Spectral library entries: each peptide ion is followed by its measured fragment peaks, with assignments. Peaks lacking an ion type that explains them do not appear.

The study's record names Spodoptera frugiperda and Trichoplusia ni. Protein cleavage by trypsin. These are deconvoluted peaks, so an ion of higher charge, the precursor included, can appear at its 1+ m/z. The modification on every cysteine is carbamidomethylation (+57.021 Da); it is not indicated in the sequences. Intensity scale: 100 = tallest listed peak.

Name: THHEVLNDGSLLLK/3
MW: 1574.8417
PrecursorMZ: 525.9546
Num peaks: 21
110.072 33 imm H
129.102 34 y1-18
130.086 27 y1-17
147.113 44 y1
239.114 41 b2
260.197 38 y2
348.167 29 int(HEV-18)
358.162 13 b3-18
366.177 24 int(HEV)
371.228 11 int(GSLL)
373.281 25 y3
376.172 44 b3
486.365 10 y4
505.216 100 b4
576.289 91 a5
586.273 16 b5-18
604.284 97 b5
630.418 33 y6
745.446 24 y7
842.463 13 y8-17
859.488 25 y8
Match confidence: 99%

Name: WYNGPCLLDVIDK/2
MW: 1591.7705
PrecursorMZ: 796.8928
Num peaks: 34
129.102 30 y1-18
130.086 16 y1-17
133.043 6 imm C(cam)
136.076 36 imm Y
147.113 33 y1
159.091 100 imm W
201.123 9 int(LD-28)
215.102 6 int(DV)
229.117 7 int(LD)
258.090 8 int(PC)
262.139 49 y2
269.125 7 int(NGP)
315.111 9 int(GPC)
322.155 93 a2
328.186 11 int(LDV)
350.149 22 b2
371.174 14 int(PCL)
375.223 24 y3
447.165 7 b3-17
464.193 7 b3
474.292 24 y4
484.262 6 int(PCLL)
504.186 6 b4-17
589.319 26 y5
599.285 15 int(PCLLD)
698.355 6 int(PCLLDV)
702.404 24 y6
815.486 16 y7
975.515 11 y8
1072.571 36 y9
1129.590 26 y10
1226.608 10 y11-17
1243.632 24 y11
1406.701 6 y12
Match confidence: 99%

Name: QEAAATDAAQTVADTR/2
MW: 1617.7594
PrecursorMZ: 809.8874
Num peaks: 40
115.087 3 int(AA-28)
143.081 4 int(AA)
173.092 3 int(AT)
175.119 12 y1
200.103 3 int(AQ)
201.087 2 int(EA)
230.114 28 a2
240.098 16 b2-18
241.081 11 b2-17
258.109 25 b2
276.167 100 y2
288.119 3 int(ATD)
311.135 13 b3-18
312.118 41 b3-17
329.145 22 b3
359.155 3 int(AATD)
382.172 14 b4-18
383.156 28 b4-17
391.194 6 y3
400.183 8 b4
453.207 6 b5-18
454.195 9 b5-17
462.230 10 y4
554.258 2 b6-18
555.241 4 b6-17
561.299 8 y5
662.347 14 y6
669.280 7 b7-18
773.384 4 y7-17
790.406 14 y7
861.441 23 y8
932.479 35 y9
1047.506 27 y10
1148.554 44 y11
1201.580 4 y12-18
1219.590 33 y12
1273.601 3 y13-17
1290.629 21 y13
1325.598 5 b14-18
1361.665 24 y14
Match confidence: 99%